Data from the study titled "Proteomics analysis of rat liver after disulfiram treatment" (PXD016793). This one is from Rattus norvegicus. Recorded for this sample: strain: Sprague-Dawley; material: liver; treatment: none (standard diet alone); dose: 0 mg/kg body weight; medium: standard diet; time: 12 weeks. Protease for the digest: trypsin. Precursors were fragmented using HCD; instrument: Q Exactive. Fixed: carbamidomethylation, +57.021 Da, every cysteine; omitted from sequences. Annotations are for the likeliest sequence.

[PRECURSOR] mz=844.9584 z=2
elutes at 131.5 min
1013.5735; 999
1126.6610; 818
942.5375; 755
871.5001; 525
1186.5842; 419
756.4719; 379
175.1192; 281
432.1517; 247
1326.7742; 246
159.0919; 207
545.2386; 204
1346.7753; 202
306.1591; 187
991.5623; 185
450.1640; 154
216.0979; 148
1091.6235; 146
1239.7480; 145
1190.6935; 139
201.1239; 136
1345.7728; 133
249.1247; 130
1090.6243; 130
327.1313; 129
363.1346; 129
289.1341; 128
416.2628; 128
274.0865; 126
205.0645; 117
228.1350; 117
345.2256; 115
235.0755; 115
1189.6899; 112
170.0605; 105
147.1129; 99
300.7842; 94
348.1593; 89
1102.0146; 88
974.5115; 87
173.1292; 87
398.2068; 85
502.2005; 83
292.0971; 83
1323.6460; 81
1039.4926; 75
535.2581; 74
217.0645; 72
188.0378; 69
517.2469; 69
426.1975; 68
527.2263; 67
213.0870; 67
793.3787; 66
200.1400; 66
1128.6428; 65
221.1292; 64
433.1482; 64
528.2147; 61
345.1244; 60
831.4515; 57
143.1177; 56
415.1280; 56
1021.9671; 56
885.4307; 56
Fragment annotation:
175.1192 y1 +R
345.2256 y3 +GL
416.2628 y4 +A
756.4719 y7 +NLL
871.5001 y8 +N[Deamidated]
942.5375 y9 +A
1013.5735 y10 +A
1126.6610 y11 +L
1239.7480 y12 +L
1326.7742 y13 +S
216.0979 b2 +NT
363.1346 b3 +M[Oxidation]
450.1640 b4 +S
345.1244 b3-H2O
432.1517 b4-H2O
545.2386 b5-H2O
173.1292 internal-SL-CO
200.1400 internal-NL-CO
201.1239 internal-SL
217.0645 internal-M[Oxidation]S-H2O
228.1350 internal-NL
235.0755 internal-M[Oxidation]S
348.1593 internal-M[Oxidation]SL
Leading candidate: NTM[Oxidation]SLLAAN[Deamidated]NLLAGLR (0.98)
Elemental formula: C71H125N21O24S; Mass error: +5.6 ppm; Matched intensity: 58%; Bond coverage: 11 of 15; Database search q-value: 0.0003; Protein: Glyoxylate reductase/hydroxypyruvate reductase (Grhpr, A0A8J8XIM5); Taxon: Rattus norvegicus; Measured neutral mass: 1687.902 Da; Residues whose order the peaks leave open: N1-T2, N10-L12, G14-L15